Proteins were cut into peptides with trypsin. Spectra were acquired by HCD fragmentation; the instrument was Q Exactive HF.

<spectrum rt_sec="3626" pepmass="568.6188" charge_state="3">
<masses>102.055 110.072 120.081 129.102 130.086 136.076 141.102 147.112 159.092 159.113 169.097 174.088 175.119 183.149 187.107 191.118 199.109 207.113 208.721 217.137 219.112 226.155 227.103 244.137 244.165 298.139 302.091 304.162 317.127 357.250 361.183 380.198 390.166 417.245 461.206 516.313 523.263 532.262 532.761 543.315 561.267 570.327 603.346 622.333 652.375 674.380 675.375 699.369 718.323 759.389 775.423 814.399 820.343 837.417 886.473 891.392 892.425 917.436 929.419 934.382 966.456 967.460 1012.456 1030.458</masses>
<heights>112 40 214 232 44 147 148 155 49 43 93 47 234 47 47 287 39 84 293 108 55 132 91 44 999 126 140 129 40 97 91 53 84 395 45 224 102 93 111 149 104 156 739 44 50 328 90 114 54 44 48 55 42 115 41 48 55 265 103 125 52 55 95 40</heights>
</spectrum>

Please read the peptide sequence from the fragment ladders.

Precursor: m/z 568.6188; charge: 3+; neutral mass: 1702.835 Da.

From the C-terminus, the y series, with water plus one proton (19.018) as its origin:
y1 175.119: +156.101 = R
y2 304.162: +129.043 = E
y3 417.245: +113.083 = L/I
y4 516.313: +99.068 = V
y5 603.346: +87.033 = S
y6 674.380: +71.034 = A
y7 775.423: +101.043 = T
Going from the last y ion to the whole peptide (MH+): 928.42 = an unassigned stretch

b series, N-terminal residue first, counted from a proton (1.007):
b(n) 570.327: +569.320 = an unassigned stretch
b(n) 699.369: +129.042 = E
b(n) 814.399: +115.030 = D
b(n) 929.419: +115.020 = D
b(n) 1030.458: +101.039 = T

Reading, N- to C-terminus: <gap 569.320>EDDTASVLER (unresolved stretches are given as masses). Read L as L or I.

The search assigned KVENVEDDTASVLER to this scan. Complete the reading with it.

Gap 569.320 -> KVENV (569.317)
Its calculated mass is 1702.837 Da, and the precursor gives 1702.835.

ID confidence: confident
Identified fragments:
| m/z | ion |
|---|---|
| 603.346 | y5 |
| 417.245 | y3 |
| 674.380 | y6 |
| 175.119 | y1 |
| 516.313 | y4 |
| 570.327 | b5 |
| 304.162 | y2 |
| 699.369 | b6 |
| 102.055 | Imm-E |
| 929.419 | b8 |
| 1012.456 | b9-H2O |
| 814.399 | b7 |
| 775.423 | y7 |
| 1030.458 | b9 |